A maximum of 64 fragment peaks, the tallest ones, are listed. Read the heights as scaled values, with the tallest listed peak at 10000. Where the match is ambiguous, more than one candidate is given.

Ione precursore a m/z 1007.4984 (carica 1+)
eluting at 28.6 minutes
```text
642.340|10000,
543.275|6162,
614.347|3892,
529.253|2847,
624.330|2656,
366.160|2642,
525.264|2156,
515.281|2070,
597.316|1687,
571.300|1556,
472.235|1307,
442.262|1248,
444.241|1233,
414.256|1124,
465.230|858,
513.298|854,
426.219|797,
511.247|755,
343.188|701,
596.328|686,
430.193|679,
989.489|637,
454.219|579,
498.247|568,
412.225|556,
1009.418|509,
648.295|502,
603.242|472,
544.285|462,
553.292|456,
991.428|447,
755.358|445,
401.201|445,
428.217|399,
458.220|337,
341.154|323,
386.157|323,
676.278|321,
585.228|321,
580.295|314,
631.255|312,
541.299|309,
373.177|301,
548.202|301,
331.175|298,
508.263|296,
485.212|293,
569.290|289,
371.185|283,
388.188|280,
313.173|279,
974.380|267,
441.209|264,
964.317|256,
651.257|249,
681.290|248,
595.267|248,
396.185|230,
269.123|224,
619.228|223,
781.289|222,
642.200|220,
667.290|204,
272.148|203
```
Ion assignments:
366.160,y3
465.230,y4
472.235,b5
543.275,b6
642.340,b7
454.219,b5-H2O
525.264,b6-H2O
624.330,b7-H2O
444.241,a5
515.281,a6
614.347,a7
989.489,p-H2O
401.201,int ETGI
544.285,b6 M+1
Proposed peptide: AETGIAVPSY
Certainty: good
Competing matches: none found
Chemical formula: C45H70N10O16; Bonds covered: 3 of 9; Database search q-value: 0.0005; From protein: Arginine/serine-rich coiled-coil protein 2 (RSRC2, Q7L4I2); Position in protein: 308-317; Taxon: Homo sapiens; Precursor neutral mass: 1006.491 Da

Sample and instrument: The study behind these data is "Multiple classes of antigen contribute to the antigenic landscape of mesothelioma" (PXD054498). The sample is from Homo sapiens. Experimental condition: material: pleural effusion cells; clinical group: epithelioid malignant pleural mesothelioma; extract: HLA class I peptides (W6/32 immunoprecipitation). No protease was added before measurement. Note that the instrument was Bruker Daltonics timsTOF series.